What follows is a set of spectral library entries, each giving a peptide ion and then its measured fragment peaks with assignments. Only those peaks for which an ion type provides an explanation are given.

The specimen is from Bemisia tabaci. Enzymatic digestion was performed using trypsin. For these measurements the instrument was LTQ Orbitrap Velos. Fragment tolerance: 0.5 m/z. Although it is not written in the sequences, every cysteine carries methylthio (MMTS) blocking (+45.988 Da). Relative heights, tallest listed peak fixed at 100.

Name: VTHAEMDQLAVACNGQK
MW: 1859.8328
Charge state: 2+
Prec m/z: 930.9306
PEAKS
538.21 : 14 (b5)
595.22 : 24 (y5)
596.22 : 6 (y5 isotope)
649.26 : 8 (y6-NH3)
666.25 : 79 (y6)
667.27 : 21 (y6 isotope)
669.26 : 13 (b6)
765.32 : 38 (y7)
766.34 : 13 (y7 isotope)
784.29 : 26 (b7)
785.34 : 7 (b7 isotope)
831.02 : 100 (y15^2+)
836.30 : 49 (y8)
837.35 : 20 (y8 isotope)
881.62 : 13 (y16^2+)
912.39 : 31 (b8)
921.93 : 25 (parent-H2O^2+)
949.35 : 17 (y9)
950.40 : 6 (y9 isotope)
1007.46 : 6 (b9-H2O)
1025.31 : 39 (b9)
1026.31 : 16 (b9 isotope)
1060.42 : 8 (y10-NH3)
1077.34 : 22 (y10)
1096.35 : 50 (b10)
1097.36 : 28 (b10 isotope)
1192.39 : 29 (y11)
1193.37 : 17 (y11 isotope)
1195.42 : 66 (b11)
1196.40 : 37 (b11 isotope)
1266.36 : 27 (b12)
1267.43 : 14 (b12 isotope)
1323.38 : 22 (y12)
1324.38 : 15 (y12 isotope)
1415.32 : 6 (b13)
1452.41 : 20 (y13)
1453.38 : 15 (y13 isotope)
1523.41 : 19 (y14)
1524.45 : 14 (y14 isotope)
1529.50 : 5 (b14)
Certainty: 99%